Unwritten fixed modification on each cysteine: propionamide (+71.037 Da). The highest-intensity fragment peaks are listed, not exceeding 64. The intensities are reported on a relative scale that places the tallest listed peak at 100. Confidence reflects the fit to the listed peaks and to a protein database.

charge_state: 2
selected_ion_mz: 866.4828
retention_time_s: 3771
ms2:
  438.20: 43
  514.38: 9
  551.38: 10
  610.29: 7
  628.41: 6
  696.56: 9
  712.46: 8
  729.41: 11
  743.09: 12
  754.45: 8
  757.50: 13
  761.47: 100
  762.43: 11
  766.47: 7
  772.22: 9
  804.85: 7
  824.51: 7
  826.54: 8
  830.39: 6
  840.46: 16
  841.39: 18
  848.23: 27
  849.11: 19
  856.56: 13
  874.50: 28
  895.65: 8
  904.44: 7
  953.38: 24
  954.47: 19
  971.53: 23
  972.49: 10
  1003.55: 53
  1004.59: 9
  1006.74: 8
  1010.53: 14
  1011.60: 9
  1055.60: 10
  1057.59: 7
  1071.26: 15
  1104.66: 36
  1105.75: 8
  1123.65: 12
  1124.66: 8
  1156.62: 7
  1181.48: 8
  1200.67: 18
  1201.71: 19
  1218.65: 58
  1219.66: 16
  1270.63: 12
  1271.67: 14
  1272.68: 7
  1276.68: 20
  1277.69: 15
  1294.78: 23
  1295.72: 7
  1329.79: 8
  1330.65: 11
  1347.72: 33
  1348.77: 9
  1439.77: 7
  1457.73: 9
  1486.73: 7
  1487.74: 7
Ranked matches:
1. LSALENTELPLIYAGK (confidence 99%)
Formula: C79H130N18O25
Calculated monoisotopic mass: 1730.9455 Da
Bonds covered: 10 of 15
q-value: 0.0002
Neutral mass: 1730.951 Da
Fragment assignments: {"y7": 761.47, "y11": 1218.65, "y9": 1003.55, "y4": 438.20, "y10": 1104.66, "y12": 1347.72, "y8": 874.50, "b9": 971.53, "b12": 1294.78, "b12-H2O": 1276.68, "y11-H2O": 1200.67, "b8-NH3": 841.39, "b8-H2O": 840.46, "y11 isotope": 1219.66, "y8-H2O": 856.56, "b7": 729.41, "y12-NH3": 1330.65, "y7 isotope": 762.43, "b9 isotope": 972.49, "y5": 551.38, "y12 isotope": 1348.77, "b5": 514.38, "y9 isotope": 1004.59, "b13": 1457.73, "y10 isotope": 1105.75, "b7-NH3": 712.46, "y12-H2O": 1329.79, "b13-H2O": 1439.77, "y14++": 766.47, "b12 isotope": 1295.72, "b6-H2O": 610.29, "b6": 628.41, "a8": 830.39}

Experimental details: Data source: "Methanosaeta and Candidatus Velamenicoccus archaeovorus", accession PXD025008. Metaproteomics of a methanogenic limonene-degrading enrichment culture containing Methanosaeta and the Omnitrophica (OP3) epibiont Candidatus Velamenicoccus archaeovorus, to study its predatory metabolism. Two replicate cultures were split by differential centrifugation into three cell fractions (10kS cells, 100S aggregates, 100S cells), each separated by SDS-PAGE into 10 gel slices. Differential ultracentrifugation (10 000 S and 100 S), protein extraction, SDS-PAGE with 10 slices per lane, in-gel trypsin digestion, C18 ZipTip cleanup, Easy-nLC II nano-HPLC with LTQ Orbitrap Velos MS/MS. Sample conditions: run type: fraction series; organism: Methanosaeta and Candidatus Velamenicoccus archaeovorus (enrichment culture); material: cells; medium: methanogenic medium with limonene as carbon source; extract: 10 000 S pellet (10kS cells); fraction: gel slice 02. Protease used: trypsin. Instrument and fragmentation method: LTQ Orbitrap Velos, CID. MS2 resolution: low (0.5 m/z tolerance).